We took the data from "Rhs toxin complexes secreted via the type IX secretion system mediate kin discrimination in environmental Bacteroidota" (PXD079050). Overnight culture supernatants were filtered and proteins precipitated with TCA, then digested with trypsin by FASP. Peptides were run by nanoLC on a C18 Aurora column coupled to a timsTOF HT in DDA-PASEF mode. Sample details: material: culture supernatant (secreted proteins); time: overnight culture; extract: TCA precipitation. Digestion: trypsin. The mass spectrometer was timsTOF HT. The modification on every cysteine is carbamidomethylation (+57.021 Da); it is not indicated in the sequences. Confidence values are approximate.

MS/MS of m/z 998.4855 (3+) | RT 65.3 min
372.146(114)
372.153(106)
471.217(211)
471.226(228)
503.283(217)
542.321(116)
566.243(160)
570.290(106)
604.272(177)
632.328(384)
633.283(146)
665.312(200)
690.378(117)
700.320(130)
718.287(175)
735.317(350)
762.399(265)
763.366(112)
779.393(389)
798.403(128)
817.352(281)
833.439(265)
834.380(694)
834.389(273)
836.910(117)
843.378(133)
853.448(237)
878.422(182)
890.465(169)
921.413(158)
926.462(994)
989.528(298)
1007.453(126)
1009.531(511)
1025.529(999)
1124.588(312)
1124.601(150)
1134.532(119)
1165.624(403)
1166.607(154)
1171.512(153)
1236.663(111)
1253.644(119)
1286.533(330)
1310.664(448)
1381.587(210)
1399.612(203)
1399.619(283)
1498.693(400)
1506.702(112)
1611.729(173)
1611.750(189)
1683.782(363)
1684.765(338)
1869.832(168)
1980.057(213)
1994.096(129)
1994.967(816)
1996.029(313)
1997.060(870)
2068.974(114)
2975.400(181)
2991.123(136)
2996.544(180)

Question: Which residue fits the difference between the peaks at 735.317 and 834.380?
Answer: The step is 99.063; valine (V) has residue mass 99.068 and matches it.

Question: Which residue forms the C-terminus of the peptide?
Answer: Lysine, i.e. K.

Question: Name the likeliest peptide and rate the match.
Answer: VMNFNEVSSYDLVNAGEVVFFEGAVEK (confidence 99%)

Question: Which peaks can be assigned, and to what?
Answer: 372.153 [int. NAGE]; 503.283 [y5]; 632.328 [y6]; 718.287 [b6-NH3]; 735.317 [b6]; 779.393 [y7]; 817.352 [b7-NH3]; 834.380 [b7]; 921.413 [b8]; 926.462 [y8]; 1025.529 [y9]; 1124.601 [y10]; 1171.512 [b10]; 1253.644 [y11]; 1286.533 [b11]; 1310.664 [y12]; 1399.619 [b12]; 1498.693 [b13]; 1683.782 [b15]; 1869.832 [b17]

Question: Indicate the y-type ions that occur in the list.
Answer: y5, y6, y7, y8, y9, y10, y11 and y12.

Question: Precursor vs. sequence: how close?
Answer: Calc. m/z 998.4794, error +6.1 ppm.

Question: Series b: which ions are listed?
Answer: b6, b7, b8, b10, b11, b12, b13, b15 and b17.